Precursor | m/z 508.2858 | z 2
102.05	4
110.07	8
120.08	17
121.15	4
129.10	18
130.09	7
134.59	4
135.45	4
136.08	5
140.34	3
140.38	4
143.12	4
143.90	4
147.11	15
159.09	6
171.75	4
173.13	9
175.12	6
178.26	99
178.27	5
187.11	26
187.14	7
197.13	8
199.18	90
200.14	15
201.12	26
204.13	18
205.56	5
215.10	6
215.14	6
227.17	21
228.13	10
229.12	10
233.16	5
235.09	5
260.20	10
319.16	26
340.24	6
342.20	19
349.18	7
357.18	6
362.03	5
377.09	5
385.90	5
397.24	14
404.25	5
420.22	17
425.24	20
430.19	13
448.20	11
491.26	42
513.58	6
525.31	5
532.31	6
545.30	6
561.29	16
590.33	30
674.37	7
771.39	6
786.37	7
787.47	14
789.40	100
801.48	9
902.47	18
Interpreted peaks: 147.11 y1, 204.13 y2, 319.16 y3, 448.20 y4, 561.29 y5, 674.37 y6, 789.40 y7, 902.47 y8, 227.17 b2, 342.20 b3, 129.10 y1-H2O, 130.09 y1-NH3, 187.11 y2-NH3, 430.19 y4-H2O, 771.39 y7-H2O, 199.18 a2, 201.12 int. ID-CO, 229.12 int. ID, 102.05 immonium E
Peptide candidates: {"IIDLLEN(+0.98)GK": "secure"}
Precursor error: -2.6 ppm; Backbone bonds with an ion: 8 of 8; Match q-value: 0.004; Precursor neutral mass: 1014.557 Da; Residues the ladder does not order: none

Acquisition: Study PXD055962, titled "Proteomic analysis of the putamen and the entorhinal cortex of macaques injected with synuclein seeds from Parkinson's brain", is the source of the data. The sample: organism: Papio (baboon). Enzyme used for proteolysis: trypsin. Instrument: Orbitrap Fusion Lumos, HCD.